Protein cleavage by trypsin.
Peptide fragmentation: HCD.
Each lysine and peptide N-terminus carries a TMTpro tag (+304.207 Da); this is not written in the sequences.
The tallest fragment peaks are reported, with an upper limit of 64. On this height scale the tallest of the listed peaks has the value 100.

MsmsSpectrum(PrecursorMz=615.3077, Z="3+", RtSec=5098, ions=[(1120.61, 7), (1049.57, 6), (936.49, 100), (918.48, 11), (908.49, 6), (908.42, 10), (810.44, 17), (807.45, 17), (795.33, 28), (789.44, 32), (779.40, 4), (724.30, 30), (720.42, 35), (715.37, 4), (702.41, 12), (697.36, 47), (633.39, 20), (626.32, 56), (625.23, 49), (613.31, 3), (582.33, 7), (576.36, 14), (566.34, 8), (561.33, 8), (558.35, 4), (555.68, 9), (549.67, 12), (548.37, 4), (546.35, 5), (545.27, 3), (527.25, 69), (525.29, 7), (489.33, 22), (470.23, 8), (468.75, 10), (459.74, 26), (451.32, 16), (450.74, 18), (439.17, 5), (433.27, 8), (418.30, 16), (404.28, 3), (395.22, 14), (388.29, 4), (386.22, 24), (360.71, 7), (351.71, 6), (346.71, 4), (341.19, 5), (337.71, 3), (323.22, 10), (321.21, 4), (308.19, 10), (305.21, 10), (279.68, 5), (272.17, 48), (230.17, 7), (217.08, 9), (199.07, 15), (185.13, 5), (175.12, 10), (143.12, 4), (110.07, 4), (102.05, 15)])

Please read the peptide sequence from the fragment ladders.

Precursor m/z = 615.3077, charge = 3+, neutral mass = 1842.901 Da.

y series, read from the C-terminus, starting from water plus a proton (19.018):
y1 175.12: +156.10 = R
y2 272.17: +97.05 = P
y3 439.17: +167.00 = S(+79.97)
y ion 625.23: +186.06 = a gap that could be W, or A + D, or E + G
y ion 724.30: +99.07 = V
y ion 795.33: +71.03 = A
y ion 908.42: +113.09 = L/I
Step from the final y ion to the whole peptide (MH+): 935.49 = residues not identified by this step

b-ion series, N-terminus onward, starting at 1.007 (a proton):
b1 418.30: +417.29 = L/I with the terminal +304.21
b2 489.33: +71.03 = A
b3 576.36: +87.03 = S
b4 633.39: +57.03 = G
b5 720.42: +87.03 = S
b6 807.45: +87.03 = S
b7 936.49: +129.04 = E
b8 1049.57: +113.08 = L/I
b9 1120.61: +71.04 = A

The steps fix LASGSSELAV<186.06>S(+79.97)PR, where a mass stands for residues that they leave open. L is written for L/I.

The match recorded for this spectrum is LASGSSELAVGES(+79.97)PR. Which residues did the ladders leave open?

- GE: calculated 186.064, observed 186.06
Whole peptide: calculated 1842.905 Da, measured 1842.901.

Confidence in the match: near certain, 99%
Marked peaks: 175.12 = y1 +R, 272.17 = y2 +P, 439.17 = y3 +S(+79.97), 625.23 = y5 +GE, 724.30 = y6 +V, 795.33 = y7 +A, 908.42 = y8 +L, 418.30 = b1 +L, 489.33 = b2 +A, 576.36 = b3 +S, 633.39 = b4 +G, 720.42 = b5 +S, 807.45 = b6 +S, 936.49 = b7 +E, 1049.57 = b8 +L, 1120.61 = b9 +A, 341.19 = y3-H3PO4, 470.23 = y4-H3PO4, 527.25 = y5-H3PO4, 626.32 = y6-H3PO4, 697.36 = y7-H3PO4, 810.44 = y8-H3PO4, 558.35 = b3-H2O, 702.41 = b5-H2O, 789.44 = b6-H2O, 918.48 = b7-H2O, 548.37 = a3, 908.49 = a7, 185.13 = internal-LA, 199.07 = internal-SE-H2O, 217.08 = internal-SE, 102.05 = imm E, 305.21 = tag ion